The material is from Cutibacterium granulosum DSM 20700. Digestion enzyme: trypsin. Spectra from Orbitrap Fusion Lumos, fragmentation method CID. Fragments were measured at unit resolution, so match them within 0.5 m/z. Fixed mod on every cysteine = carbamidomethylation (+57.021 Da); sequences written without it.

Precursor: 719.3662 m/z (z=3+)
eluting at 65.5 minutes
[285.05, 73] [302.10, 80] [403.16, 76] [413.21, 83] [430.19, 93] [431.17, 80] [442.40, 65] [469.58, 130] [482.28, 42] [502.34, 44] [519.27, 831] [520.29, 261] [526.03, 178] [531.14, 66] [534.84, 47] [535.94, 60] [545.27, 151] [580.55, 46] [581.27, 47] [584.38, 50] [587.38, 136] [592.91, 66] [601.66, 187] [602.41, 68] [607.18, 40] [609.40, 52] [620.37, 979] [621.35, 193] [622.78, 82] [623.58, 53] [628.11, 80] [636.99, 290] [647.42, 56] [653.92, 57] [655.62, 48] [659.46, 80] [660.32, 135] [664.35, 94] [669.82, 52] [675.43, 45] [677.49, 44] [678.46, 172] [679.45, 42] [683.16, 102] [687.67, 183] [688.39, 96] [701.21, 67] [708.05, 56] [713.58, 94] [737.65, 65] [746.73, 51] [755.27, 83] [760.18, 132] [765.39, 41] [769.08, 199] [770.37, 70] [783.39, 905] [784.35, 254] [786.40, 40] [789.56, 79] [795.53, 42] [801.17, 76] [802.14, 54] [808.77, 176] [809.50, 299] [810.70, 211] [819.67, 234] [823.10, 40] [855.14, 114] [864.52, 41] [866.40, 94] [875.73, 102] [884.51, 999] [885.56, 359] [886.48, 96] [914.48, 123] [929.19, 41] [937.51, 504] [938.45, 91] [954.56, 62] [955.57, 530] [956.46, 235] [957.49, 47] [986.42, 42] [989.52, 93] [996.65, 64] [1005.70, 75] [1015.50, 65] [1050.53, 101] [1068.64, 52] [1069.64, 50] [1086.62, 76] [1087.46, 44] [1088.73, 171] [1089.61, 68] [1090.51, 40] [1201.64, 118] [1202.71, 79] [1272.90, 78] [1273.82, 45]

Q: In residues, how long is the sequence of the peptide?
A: A total of 18 residues.

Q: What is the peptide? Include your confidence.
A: WDQPHPIDVLATYTPFQK
Confidence: 99%

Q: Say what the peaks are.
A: {"b2": 302.10, "b3-NH3": 413.21, "b3": 430.19, "y4-NH3": 502.34, "y4": 519.27, "y4 isotope": 520.29, "y9^2": 534.84, "y10^2": 584.38, "b10^2": 601.66, "y5-H2O": 602.41, "y5": 620.37, "y5 isotope": 621.35, "b11^2": 636.99, "b5": 664.35, "b12-H2O^2": 678.46, "b12^2": 687.67, "precursor-H2O^3": 713.58, "y6-H2O": 765.39, "b13^2": 769.08, "y6": 783.39, "y6 isotope": 784.35, "b14^2": 819.67, "y15-H2O^2": 855.14, "y7-H2O": 866.40, "y7": 884.51, "y7 isotope": 885.56, "y8-H2O": 937.51, "y8": 955.57, "y8 isotope": 956.46, "b8": 989.52, "b17^2": 1005.70, "y9": 1068.64, "b10": 1201.64, "b10 isotope": 1202.71}

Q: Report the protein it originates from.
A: Lipid II isoglutaminyl synthase (glutamine-hydrolyzing) subunit MurT (murT, A0A9X5LV48), residues 359 to 376; the same sequence is also encoded elsewhere (other genes: 1).

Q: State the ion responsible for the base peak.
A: The identity of the m/z 884.51 peak is y7: the last 7 residues (TYTPFQK), charge 1+.

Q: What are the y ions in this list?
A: y4, y5, y6, y7, y8, y9 and y10.